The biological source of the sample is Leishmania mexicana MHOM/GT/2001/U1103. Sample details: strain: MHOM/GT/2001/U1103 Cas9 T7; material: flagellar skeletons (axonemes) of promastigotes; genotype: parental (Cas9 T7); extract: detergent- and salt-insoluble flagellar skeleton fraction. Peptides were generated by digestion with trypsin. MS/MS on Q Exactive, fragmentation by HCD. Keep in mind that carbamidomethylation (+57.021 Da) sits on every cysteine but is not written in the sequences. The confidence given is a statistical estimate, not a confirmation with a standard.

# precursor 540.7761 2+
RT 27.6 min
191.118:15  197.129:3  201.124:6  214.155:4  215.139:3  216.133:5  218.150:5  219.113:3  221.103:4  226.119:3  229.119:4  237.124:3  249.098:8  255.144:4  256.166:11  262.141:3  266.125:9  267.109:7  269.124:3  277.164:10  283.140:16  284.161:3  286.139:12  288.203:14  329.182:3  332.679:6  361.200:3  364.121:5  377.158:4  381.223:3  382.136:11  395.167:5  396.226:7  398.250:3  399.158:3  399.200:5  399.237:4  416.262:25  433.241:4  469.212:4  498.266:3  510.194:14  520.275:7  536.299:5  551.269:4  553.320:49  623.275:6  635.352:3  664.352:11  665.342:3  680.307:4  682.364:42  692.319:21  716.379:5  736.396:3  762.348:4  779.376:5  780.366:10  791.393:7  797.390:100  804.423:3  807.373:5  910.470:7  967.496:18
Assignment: (ac)-AGIDEHQIR (99%)
Modifications: acetylation on the N-terminus; Calculated mass: 1079.5360 Da; Intensity explained: 70%; Bonds covered: 7 of 8; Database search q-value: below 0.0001; From protein: Flagellar radial spoke protein-like (LMXM_08_29_0660, E9AM12); Species: Leishmania mexicana; Residues whose order the peaks leave open: I8-R9
Peak labels: 288.203 [y2], 416.262 [y3], 553.320 [y4], 277.164 [y4²⁺], 682.364 [y5], 797.390 [y6], 399.200 [y6²⁺], 910.470 [y7], 967.496 [y8], 284.161 [b3], 398.250 [y3-H2O], 399.237 [y3-NH3], 536.299 [y4-NH3], 664.352 [y5-H2O], 665.342 [y5-NH3], 332.679 [y5-H2O²⁺], 779.376 [y6-H2O], 780.366 [y6-NH3], 256.166 [a3], 201.124 [int. ID-CO], 229.119 [int. ID], 249.098 [int. EH-H2O], 266.125 [int. HQ], 267.109 [int. EH], 286.139 [int. GID], 377.158 [int. EHQ-H2O], 382.136 [int. DEH], 395.167 [int. EHQ], 510.194 [int. DEHQ]